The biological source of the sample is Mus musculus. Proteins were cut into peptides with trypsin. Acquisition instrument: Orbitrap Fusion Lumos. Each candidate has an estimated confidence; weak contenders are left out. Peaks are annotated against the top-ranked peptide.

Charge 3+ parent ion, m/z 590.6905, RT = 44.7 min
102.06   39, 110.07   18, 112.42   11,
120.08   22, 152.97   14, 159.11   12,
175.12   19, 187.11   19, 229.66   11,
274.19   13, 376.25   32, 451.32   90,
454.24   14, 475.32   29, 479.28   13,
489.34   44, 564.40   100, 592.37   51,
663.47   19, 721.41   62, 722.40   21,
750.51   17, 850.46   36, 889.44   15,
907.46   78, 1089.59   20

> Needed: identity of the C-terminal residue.
K, lysine.

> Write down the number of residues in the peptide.
It contains 11 residues.

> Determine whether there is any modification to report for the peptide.
Yes. Mods: a TMTpro tag on the N-terminus and a TMTpro tag on K11.

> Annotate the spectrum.
102.06 is E immonium, 159.11 is int SV-CO, 187.11 is int SV, 274.19 is y2-NH3++, 451.32 is y1, 479.28 is b2, 564.40 is y2, 592.37 is b3, 663.47 is y3, 721.41 is b4, 750.51 is y4, 850.46 is b5, 907.46 is b6, 1089.59 is b8-H2O

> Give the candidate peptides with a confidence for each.
(tmtpro)-SSLEEGISVLK(tmtpro), 99%

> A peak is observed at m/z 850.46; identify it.
What appears at m/z 850.46 is b5, namely the first 5 residues (SSLEE), charge 1+.

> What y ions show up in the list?
y1, y2, y3 and y4.

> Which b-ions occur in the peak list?
b2, b3, b4, b5 and b6.